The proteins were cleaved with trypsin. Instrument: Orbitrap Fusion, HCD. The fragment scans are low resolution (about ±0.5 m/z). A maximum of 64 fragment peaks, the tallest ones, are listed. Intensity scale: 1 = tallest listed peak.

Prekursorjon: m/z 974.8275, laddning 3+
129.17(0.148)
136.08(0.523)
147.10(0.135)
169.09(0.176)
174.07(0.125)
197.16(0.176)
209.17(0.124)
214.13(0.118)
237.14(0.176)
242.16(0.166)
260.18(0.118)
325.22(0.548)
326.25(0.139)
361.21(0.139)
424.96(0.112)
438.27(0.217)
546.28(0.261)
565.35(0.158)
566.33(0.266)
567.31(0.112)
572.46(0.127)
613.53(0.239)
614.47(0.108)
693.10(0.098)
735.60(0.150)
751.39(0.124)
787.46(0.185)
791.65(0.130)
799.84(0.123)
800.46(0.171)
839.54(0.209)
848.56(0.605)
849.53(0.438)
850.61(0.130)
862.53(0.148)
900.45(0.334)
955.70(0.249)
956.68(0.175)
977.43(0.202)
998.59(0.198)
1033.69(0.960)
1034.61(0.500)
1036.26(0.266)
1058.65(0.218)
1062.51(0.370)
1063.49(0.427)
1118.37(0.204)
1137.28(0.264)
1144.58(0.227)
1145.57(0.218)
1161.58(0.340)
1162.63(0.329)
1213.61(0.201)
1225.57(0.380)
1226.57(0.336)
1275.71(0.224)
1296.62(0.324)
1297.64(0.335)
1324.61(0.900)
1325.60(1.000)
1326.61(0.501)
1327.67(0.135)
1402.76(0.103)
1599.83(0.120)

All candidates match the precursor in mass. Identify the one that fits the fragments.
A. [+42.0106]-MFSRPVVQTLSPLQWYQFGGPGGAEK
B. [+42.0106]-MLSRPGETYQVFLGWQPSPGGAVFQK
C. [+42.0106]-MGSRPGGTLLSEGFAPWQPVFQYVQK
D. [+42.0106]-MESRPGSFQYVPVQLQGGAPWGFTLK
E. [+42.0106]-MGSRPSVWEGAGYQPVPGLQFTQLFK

D ([+42.0106]-MESRPGSFQYVPVQLQGGAPWGFTLK).

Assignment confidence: 99%
Peak annotations: y10 at 1033.69, b11 at 1324.61, y7 at 848.56, immonium Y at 136.08, y10 isotope at 1034.61, b10 at 1225.57, b9 at 1062.51, y11 at 1161.58, b10 isotope at 1226.57, a11 at 1296.62, b4 at 546.28, b10^2+ at 613.53, y11-17 at 1144.58, b7 at 787.46, y2-18 at 242.16, y5 at 565.35, y1-18 at 129.17, y3 at 361.21, y1 at 147.10, b1 at 174.07, y6 or y14^2+ at 751.39, y15^2+ at 799.84, y2 at 260.18, y7^2+ at 424.96, y13 at 1402.76, y13-18^2+ at 693.10